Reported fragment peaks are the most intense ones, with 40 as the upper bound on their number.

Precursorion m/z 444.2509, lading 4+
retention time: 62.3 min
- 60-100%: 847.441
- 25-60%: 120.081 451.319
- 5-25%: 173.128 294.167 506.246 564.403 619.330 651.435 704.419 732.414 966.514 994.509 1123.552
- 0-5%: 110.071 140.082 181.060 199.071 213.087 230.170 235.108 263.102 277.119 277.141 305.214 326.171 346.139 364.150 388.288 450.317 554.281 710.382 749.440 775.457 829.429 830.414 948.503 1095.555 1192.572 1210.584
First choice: HRPDLLDFESLK[TMTpro]
Probability correct: 0.99
PTMs: a TMTpro tag on K12
Chemical formula: C74[13C]7H129N19[15N]2O23
Mass error: -0.0 ppm
Share of listed intensity explained: 93%
Bond coverage: 9 of 11
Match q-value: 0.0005
From protein: Spectrin beta chain, non-erythrocytic 2 (Sptbn2, Q9QWN8)
Location: 218-229
Taxon: Rattus norvegicus
Peak labels:
y1+: 451.319
y2+: 564.403
y3+: 651.435
b2+: 294.167
b4+: 506.246
b5+: 619.330
b6+: 732.414
b7+: 847.441
b8+: 994.509
b9+: 1123.552
b10+: 1210.584
b2-NH3+: 277.141
b7-H2O+: 829.429
b7-NH3+: 830.414
b10-H2O+: 1192.572
a6+: 704.419
a8+: 966.514
a9+: 1095.555
PD internal: 213.087
DF-CO internal: 235.108
DF internal: 263.102
FE internal: 277.119
PDL internal: 326.171
FES-H2O internal: 346.139
FES internal: 364.150
PDLLD internal: 554.281
Imm-H: 110.071
Imm-F: 120.081
intact tag: 305.214

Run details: Biological source: Rattus norvegicus. The sample: material: hippocampus; time: young adult (8 weeks old at start); tmt mix: ethanol gavage and water gavage rats; fraction: 20. The peptides come from proteins digested with trypsin. Recorded on Q Exactive HF.